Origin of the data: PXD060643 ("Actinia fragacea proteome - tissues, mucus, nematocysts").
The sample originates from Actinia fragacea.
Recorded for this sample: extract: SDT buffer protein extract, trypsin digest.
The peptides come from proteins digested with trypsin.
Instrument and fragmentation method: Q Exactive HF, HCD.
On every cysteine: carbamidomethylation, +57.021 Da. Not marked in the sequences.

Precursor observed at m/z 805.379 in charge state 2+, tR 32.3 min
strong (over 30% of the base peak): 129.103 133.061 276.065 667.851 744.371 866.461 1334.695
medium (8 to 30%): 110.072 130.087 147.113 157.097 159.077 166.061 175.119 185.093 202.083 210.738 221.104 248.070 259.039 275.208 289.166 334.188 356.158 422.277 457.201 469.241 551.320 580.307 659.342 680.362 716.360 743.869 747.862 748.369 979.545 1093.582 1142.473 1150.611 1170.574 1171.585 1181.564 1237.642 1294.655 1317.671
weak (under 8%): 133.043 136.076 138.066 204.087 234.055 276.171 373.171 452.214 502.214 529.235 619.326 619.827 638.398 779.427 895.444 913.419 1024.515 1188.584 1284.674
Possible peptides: {"DCPSGNLSVEEFKK": "secure, 99%"}
Intensity explained: 53%; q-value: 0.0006; Precursor neutral mass: 1608.743 Da
Fragment assignments:
147.113,y1
275.208,y2
422.277,y3
551.320,y4
680.362,y5
779.427,y6
866.461,y7
979.545,y8
1093.582,y9
1150.611,y10
1237.642,y11
619.326,y11(2+)
1334.695,y12
667.851,y12(2+)
747.862,y13(2+)
276.065,b2
129.103,y1-H2O
130.087,y1-NH3
1317.671,y12-NH3
659.342,y12-NH3(2+)
248.070,a2
157.097,internal PS-CO
185.093,internal PS
276.171,internal FK
356.158,internal PSGN
469.241,internal PSGNL
133.043,immonium C(cam)
619.827,y11(2+)+i
748.369,y13(2+)+i